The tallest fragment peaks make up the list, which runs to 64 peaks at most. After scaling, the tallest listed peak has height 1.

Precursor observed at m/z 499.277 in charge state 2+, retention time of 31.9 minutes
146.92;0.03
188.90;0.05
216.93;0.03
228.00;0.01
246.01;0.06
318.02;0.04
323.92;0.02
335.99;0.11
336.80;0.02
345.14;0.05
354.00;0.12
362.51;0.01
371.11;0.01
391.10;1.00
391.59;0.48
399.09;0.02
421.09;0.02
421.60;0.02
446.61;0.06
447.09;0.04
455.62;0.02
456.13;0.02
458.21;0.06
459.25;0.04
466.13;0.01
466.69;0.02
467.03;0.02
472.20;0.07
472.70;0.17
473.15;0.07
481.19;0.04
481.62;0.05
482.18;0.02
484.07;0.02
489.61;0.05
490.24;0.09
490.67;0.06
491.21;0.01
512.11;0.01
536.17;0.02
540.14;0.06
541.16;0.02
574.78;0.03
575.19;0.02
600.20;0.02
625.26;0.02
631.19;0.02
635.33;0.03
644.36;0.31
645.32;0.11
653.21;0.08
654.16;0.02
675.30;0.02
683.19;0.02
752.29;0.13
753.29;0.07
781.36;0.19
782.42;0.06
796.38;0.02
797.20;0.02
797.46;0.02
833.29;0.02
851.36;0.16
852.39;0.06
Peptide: SEHWIVVK - 0.99
Monoisotopic mass: 996.5393 Da
Intensity explained: 63%
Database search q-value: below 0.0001
Measured neutral mass: 996.539 Da
Identified fragments:
146.92 y1+
188.90 a2+
216.93 b2+
246.01 y2+
335.99 b3-H2O+
345.14 y3+
354.00 b3+
391.10 y6++
458.21 y4+
490.24 prec-H2O++
540.14 b4+
541.16 b4+ 13C
635.33 b5-H2O+
644.36 y5+
645.32 y5+ 13C
653.21 b5+
654.16 b5+ 13C
752.29 b6+
753.29 b6+ 13C
781.36 y6+
782.42 y6+ 13C
851.36 b7+
852.39 b7+ 13C

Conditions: Taxon: Rhizobium cf. leguminosarum. Recorded for this sample: material: whole cell lysate; treatment: sulfoquinovose. Digested with trypsin. How were the spectra acquired? On LTQ Orbitrap Elite, using CID. MS2 resolution: low (0.5 m/z tolerance).